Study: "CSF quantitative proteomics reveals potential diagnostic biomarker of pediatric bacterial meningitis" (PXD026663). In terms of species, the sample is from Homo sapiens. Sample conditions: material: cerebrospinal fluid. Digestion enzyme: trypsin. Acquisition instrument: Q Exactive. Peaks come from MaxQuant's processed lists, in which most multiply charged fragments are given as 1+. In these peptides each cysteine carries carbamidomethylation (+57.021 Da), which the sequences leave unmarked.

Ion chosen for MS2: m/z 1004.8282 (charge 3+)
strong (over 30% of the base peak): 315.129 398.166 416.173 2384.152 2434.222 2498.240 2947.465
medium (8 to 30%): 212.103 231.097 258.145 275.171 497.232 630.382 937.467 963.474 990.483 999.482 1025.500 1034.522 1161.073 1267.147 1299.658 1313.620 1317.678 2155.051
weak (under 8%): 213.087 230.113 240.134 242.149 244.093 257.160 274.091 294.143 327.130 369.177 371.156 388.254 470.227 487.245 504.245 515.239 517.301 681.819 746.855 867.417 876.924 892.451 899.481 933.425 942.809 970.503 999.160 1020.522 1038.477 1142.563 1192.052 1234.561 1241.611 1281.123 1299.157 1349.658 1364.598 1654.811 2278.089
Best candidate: ADQTVLTEDEKKELENLAAM(+15.99)DLELQK with a sodium ion in place of a proton (+21.982 Da) (unlocalised)
How sure: fairly high, 90%
From protein: Secretogranin-1 (CHGB, P05060); Position in protein: 643-668
Assigned peaks: 212.103 (int. QT-H2O) | 213.087 (int. TE-H2O) | 230.113 (int. QT) | 231.097 (int. TE) | 242.149 (int. LQ) | 244.093 (int. DQ) | 257.160 (y2-H2O) | 258.145 (y2-NH3) | 275.171 (y2) | 315.129 (b3) | 388.254 (y3) | 398.166 (b4-H2O) | 416.173 (b4) | 497.232 (b5-H2O) | 515.239 (b5) | 517.301 (y4) | 630.382 (y5) | 746.855 (b13-NH3²⁺) | 867.417 (b15-H2O²⁺) | 892.451 (y7) | 899.481 (y8-CH4SO) | 933.425 (b16²⁺) | 942.809 (y24³⁺) | 963.474 (y8) | 999.160 (parent-NH3³⁺) | 1020.522 (y17²⁺) | 1025.500 (b18²⁺) | 1034.522 (y9) | 1142.563 (y19²⁺) | 1192.052 (b21²⁺) | 1267.147 (y22-CH4SO²⁺) | 1299.157 (y22²⁺) | 1299.658 (y22²⁺ 13C) | 1317.678 (y23-CH4SO²⁺) | 1349.658 (y23²⁺) | 1654.811 (y14) | 2155.051 (y18) | 2434.222 (y21-CH4SO) | 2498.240 (y21)